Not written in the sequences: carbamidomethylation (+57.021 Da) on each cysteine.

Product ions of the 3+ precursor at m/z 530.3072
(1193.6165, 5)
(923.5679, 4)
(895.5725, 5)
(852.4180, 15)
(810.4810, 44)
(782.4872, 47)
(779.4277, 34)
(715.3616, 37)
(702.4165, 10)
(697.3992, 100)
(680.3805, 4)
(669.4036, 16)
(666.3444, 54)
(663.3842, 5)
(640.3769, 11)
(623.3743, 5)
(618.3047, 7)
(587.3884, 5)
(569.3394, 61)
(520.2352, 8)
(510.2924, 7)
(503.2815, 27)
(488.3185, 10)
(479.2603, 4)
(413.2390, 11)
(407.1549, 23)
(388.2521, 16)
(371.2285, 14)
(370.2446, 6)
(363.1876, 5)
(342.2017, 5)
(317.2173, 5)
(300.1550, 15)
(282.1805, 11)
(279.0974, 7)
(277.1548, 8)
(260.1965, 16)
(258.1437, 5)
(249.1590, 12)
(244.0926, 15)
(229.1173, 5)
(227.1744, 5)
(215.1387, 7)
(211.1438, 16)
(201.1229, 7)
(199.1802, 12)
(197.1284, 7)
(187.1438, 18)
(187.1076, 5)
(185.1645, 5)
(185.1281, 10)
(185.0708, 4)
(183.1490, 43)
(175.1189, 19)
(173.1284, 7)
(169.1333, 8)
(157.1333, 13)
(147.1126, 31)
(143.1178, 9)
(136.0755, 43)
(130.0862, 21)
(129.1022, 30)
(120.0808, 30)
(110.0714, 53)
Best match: RILADAGLLYDQLK
Confidence: low, 50%
Not ruled out: RLLADAGLLYDQLK - low, 50%
Leucine and isoleucine cannot be told apart here.
Assignments, assuming the first: 697.40 is b_7+; 569.34 is b_5+; 666.34 is y_5+; 782.49 is a_8+; 810.48 is b_8+; 136.08 is Imm-Y; 779.43 is y_6+; 147.11 is y_1+; 129.10 is y_1-H2O+; 503.28 is y_4+; 407.15 is int. YDQ; 130.09 is y_1-NH3+; 260.20 is y_2+; 388.25 is y_3+; 669.40 is a_7+; 244.09 is int. DQ; 300.16 is int. LAD; 371.23 is y_3-NH3+; 157.13 is int. LA-CO; 249.16 is int. LY-CO; 199.18 is int. IL-CO; 413.24 is int. ILAD; 640.38 is b_6+; 185.13 is int. LA; 277.15 is int. LY; 279.10 is int. YD; 370.24 is y_3-H2O+; 895.57 is a_9+; 227.17 is int. IL; 923.57 is b_9+

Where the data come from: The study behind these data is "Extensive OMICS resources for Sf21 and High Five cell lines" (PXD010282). Organisms in this study: Spodoptera frugiperda and Trichoplusia ni. Proteins were proteolysed with trypsin. The software merged each recognised isotope cluster into one peak at charge 1.